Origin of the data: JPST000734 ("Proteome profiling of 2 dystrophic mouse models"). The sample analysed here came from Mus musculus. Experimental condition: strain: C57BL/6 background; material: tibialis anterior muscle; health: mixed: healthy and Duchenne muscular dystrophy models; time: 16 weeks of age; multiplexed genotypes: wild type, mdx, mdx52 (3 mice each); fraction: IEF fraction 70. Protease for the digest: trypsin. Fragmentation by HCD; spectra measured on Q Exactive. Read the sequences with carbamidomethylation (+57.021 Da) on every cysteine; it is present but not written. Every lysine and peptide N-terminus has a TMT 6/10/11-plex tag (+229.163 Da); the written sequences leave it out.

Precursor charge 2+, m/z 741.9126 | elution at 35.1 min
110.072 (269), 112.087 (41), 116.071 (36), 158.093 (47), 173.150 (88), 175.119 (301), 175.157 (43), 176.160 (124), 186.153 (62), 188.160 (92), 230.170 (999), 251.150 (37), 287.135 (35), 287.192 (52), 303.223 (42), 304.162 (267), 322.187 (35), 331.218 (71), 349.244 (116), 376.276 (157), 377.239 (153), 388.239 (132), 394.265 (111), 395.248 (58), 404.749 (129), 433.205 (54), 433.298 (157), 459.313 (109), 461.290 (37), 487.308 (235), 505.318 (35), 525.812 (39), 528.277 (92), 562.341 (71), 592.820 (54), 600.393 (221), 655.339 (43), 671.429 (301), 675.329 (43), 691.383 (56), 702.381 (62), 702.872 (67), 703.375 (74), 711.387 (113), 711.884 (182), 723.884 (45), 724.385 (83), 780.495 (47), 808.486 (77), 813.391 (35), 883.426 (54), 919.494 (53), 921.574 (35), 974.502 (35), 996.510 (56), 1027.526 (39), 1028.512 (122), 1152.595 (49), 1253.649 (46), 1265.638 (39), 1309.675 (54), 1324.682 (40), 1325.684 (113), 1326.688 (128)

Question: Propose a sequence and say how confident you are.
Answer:
#1 TGVLAHLEEER (99%)

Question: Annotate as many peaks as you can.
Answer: y1 at 175.119; y2 at 304.162; y3 at 433.205; y5 at 675.329; y7 at 883.426; y8 at 996.510; y10 at 1152.595; b1 at 331.218; b2 at 388.239; b3 at 487.308; b4 at 600.393; b5 at 671.429; b6 at 808.486; b6(2+) at 404.749; b7 at 921.574; b7(2+) at 461.290; b8(2+) at 525.812; y1-NH3 at 158.093; y2-NH3 at 287.135; a1 at 303.223; a3 at 459.313; a6 at 780.495; int LAH at 322.187; imm. H at 110.072; imm. R-NH3 at 112.087; intact tag at 230.170

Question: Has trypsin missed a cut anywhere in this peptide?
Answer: None present.

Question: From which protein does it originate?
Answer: Myosin-11 (Myh11, O08638), residues 772 to 782.